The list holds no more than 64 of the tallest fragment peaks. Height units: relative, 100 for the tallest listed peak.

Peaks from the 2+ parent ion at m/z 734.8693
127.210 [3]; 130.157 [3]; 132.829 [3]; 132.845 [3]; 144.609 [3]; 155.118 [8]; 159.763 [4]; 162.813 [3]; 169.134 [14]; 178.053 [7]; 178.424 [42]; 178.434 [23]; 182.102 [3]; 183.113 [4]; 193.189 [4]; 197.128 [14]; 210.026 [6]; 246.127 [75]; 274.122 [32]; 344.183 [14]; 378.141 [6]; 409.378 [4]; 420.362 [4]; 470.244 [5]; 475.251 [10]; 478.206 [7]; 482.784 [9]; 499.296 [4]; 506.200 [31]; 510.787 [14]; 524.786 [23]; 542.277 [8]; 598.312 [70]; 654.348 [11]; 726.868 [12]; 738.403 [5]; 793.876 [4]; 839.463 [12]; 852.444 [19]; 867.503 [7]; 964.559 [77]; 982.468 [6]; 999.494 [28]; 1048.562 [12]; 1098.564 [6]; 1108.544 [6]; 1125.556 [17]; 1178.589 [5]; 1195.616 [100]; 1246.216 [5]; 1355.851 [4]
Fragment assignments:
344.18 y3+ +PVE
654.35 y6+ +PVN
839.46 y8+ +GK
999.49 y9+ +C[+57.0215]
1098.56 y10+ +V
1195.62 y11+ +P
598.31 y11++
274.12 b2+ +C[+57.0215]L
470.24 b4+ +PV
1125.56 b10+
982.47 y9-NH3+
1178.59 y11-NH3+
246.13 a2+
169.13 internal PV-CO
197.13 internal PV
542.28 internal PVC[+57.0215]GK
Best candidate: C[+57.0215]LPVC[+57.0215]GKPVNPVE
Certainty: 99%
Other possibilities: none close
Molecular formula: C63H105N17O19S2 | Monoisotopic mass: 1467.7214 Da | Error: +1.8 ppm | Bond coverage: 6 of 12 | Protein match: Complement C1r subcomponent (C1R, P00736) | Protein positions: 447-459 | Species: Homo sapiens | Precursor neutral mass: 1467.724 Da | Cleavage: one end was not made by the enzyme

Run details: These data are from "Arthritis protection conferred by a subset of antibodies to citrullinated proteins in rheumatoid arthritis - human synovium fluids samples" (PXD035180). The sample material stems from Homo sapiens. Sample conditions: material: synovial fluid, immunoprecipitated; clinical group: rheumatoid arthritis. The protein sample was treated with trypsin for digestion. Acquired on Orbitrap Fusion Lumos with HCD.